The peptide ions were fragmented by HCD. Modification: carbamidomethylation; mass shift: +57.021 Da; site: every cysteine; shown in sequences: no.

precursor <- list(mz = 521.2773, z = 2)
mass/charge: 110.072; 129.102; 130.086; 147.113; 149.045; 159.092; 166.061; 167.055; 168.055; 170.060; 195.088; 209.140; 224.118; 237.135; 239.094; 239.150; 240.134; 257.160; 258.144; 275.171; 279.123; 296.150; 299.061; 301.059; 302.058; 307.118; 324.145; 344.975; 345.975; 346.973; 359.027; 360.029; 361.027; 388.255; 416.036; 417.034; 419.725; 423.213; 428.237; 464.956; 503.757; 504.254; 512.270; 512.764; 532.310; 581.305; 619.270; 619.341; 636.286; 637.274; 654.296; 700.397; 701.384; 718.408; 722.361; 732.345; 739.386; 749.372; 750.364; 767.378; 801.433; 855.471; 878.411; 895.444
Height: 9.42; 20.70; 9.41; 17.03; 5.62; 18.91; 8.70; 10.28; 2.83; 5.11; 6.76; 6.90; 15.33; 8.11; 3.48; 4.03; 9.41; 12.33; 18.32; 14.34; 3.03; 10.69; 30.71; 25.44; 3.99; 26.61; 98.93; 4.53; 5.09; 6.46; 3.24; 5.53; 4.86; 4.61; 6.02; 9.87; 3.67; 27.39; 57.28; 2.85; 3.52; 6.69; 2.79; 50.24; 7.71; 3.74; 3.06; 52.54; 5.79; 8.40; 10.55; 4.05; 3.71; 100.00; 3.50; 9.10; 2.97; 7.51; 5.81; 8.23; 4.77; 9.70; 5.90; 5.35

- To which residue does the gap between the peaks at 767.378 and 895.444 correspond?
  They sit 128.066 apart, and that matches glutamine (Q) (residue mass 128.059).

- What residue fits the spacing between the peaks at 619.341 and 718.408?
  The residue matching the gap of 99.067 is valine (V), residue mass 99.068.

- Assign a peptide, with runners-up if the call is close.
  WHVSGSIQK
Confidence: 99%
Also possible: none close

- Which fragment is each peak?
  110.072 Imm-H | 129.102 y1-H2O | 130.086 y1-NH3 | 147.113 y1 | 159.092 Imm-W | 209.140 int(HV-CO) | 237.135 int(HV) | 257.160 y2-H2O | 258.144 y2-NH3 | 275.171 y2 | 296.150 a2 | 324.145 b2 | 388.255 y3 | 419.725 y8-NH3++ | 423.213 b3 | 428.237 y8++ | 512.270 p-H2O++ | 512.764 p-NH3++ | 532.310 y5 | 619.341 y6 | 636.286 b6-H2O | 654.296 b6 | 700.397 y7-H2O | 701.384 y7-NH3 | 718.408 y7 | 739.386 a7 | 749.372 b7-H2O | 767.378 b7 | 855.471 y8 | 878.411 b8-NH3 | 895.444 b8

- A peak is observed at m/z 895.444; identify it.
  You are looking at b8 at m/z 895.444, which corresponds to the first 8 residues (WHVSGSIQ), charge 1+.